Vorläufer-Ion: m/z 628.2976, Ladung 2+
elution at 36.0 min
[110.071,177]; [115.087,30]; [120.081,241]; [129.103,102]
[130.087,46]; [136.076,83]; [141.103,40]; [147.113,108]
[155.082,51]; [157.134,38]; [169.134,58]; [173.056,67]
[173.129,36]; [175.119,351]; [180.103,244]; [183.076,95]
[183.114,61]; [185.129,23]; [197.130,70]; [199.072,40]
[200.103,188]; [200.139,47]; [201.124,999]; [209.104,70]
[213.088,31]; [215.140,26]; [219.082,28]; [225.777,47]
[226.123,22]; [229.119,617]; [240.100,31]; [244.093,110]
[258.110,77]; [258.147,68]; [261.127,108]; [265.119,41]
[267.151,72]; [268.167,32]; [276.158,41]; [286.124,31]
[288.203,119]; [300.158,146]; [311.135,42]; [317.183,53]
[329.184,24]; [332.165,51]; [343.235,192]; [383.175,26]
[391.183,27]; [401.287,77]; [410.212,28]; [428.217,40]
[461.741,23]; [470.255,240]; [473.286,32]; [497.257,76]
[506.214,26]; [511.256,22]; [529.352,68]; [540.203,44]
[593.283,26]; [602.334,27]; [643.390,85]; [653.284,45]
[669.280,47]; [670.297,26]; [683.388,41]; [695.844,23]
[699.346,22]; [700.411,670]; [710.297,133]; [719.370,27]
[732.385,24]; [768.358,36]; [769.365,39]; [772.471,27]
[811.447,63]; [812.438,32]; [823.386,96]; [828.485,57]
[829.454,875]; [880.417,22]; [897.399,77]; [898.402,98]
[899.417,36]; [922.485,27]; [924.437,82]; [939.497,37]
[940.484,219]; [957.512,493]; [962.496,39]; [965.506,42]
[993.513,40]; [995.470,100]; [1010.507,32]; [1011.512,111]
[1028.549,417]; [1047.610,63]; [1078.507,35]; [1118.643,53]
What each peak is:
147.113  y1 +K
276.158  y2 +E
391.183  y3 +D
506.214  y4 +D
653.284  y5 +F
710.297  y6 +G
823.386  y7 +L
924.437  y8 +T
995.470  y9 +A
261.127  b2 +IM[Oxidation]
332.165  b3 +A
129.103  y1-H2O
130.087  y1-NH3
258.147  y2-H2O
1078.507  y10-CH4SO
197.130  b2-CH4SO
268.167  b3-CH4SO
120.081  Imm-F
Ranked matches:
  IM[Oxidation]ATLGFDDEK, highly likely, 90%
PTMs: oxidation on M2; Chemical formula: C54H86N12O20S; Theoretical neutral mass: 1254.5802 Da; Precursor error: +0.4 ppm; Share of listed intensity explained: 13%; Bond coverage: 9 of 10

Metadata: Proteins were proteolysed with trypsin. Tandem mass spectra were obtained by HCD.